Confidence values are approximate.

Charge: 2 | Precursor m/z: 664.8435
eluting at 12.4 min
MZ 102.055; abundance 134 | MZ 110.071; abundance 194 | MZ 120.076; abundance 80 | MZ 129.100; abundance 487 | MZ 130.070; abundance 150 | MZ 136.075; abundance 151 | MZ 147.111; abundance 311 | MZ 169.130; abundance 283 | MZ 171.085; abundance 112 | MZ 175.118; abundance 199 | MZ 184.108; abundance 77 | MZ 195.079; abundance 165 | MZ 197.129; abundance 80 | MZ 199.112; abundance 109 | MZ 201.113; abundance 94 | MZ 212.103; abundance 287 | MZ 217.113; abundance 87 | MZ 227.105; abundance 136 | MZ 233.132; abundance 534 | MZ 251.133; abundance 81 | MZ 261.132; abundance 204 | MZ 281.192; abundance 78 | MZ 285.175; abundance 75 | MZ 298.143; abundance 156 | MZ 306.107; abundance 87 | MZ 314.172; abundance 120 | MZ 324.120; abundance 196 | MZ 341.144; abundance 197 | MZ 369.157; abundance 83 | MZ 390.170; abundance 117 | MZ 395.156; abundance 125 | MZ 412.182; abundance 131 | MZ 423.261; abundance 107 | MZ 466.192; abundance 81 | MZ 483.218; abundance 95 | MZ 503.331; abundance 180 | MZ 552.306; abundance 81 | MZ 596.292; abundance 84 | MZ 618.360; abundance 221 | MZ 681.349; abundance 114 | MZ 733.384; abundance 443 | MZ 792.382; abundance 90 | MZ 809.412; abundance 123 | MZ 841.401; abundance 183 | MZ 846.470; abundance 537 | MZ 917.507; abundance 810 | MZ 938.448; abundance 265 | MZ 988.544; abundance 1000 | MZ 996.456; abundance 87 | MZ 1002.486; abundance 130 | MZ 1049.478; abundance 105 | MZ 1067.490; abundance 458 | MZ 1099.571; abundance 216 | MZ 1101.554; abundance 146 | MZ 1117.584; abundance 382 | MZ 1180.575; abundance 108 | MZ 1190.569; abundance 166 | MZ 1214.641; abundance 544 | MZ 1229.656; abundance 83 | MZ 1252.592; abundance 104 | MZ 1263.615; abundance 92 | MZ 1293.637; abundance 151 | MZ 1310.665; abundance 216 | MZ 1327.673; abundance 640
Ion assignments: y1 +R (175.118) | y4 +SLK (503.331) | y5 +D (618.360) | y6 +D (733.384) | y7 +L (846.470) | y8 +A (917.507) | y9 +A (988.544) | y10 +E (1117.584) | y11 +P (1214.641) | b2 +NP (212.103) | b3 +E (341.144) | b4 +A (412.182) | b5 +A (483.218) | y10-H2O (1099.571) | b2-NH3 (195.079) | b3-NH3 (324.120) | b4-NH3 (395.156) | b5-NH3 (466.192) | a2 (184.108) | int. PE (227.105) | Imm-E (102.055)
Interpretation: NPEAALDDSLKR [near certain, 99%]
Elemental formula: C55H93N17O21 | Mass error: -0.6 ppm | Intensity explained: 46% | Cleavages seen: 9 of 11 | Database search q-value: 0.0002 | Precursor neutral mass: 1327.672 Da | Order not fixed by the main ion series: S9-K11

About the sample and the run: The peptides come from proteins digested with trypsin.